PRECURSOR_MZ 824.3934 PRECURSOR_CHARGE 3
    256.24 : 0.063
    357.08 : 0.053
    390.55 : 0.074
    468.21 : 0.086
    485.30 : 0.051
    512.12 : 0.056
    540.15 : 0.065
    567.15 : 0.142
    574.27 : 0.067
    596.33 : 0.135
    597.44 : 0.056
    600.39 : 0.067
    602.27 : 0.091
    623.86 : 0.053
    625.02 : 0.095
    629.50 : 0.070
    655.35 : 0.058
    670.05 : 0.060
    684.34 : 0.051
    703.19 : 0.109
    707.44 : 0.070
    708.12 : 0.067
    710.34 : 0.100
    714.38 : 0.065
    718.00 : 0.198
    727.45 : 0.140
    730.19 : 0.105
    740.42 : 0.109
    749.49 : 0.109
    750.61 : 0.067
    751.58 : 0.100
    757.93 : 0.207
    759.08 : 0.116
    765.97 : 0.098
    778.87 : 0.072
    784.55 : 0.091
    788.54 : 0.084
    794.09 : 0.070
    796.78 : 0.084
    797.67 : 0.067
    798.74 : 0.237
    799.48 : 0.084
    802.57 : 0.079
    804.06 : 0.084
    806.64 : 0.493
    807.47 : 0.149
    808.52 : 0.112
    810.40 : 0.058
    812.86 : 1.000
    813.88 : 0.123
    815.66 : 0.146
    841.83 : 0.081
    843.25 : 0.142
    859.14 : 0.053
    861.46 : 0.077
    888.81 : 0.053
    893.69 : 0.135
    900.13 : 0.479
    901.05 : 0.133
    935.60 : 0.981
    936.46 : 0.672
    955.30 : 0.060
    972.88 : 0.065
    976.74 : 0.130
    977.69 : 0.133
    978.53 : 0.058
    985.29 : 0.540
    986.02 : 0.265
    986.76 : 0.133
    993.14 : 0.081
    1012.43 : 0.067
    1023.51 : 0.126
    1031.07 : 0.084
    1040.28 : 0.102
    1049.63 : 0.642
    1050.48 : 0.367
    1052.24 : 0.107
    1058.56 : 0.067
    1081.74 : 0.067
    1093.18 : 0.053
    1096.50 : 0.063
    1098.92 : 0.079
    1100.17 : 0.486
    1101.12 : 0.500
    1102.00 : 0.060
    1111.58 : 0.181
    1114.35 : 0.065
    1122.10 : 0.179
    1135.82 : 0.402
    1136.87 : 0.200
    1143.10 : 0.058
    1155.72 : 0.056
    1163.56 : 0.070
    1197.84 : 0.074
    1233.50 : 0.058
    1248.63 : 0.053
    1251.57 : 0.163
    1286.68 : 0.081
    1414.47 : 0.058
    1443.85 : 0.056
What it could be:
1. SNATEVANGITYDIYSHASASTAK | 90%
Matched intensity: 31%
Bond coverage: 9 of 23
Labelled peaks: [(935.60, "y18++"), (1049.63, "y20++"), (985.29, "y19++"), (806.64, "b15++"), (1100.17, "y21++"), (900.13, "y17++"), (1135.82, "y22++ or y11"), (757.93, "y14++"), (843.25, "y16++"), (602.27, "b6"), (707.44, "y13++"), (1058.56, "b11"), (655.35, "b7-H2O"), (357.08, "b4-NH3")]

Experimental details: Organisms in this study: Bathymodiolus thermophilus and Bathymodiolus azoricus. The sample: material: gill tissue. Digestion of the proteins employed trypsin. Expect fragment mass errors of up to 0.5 m/z.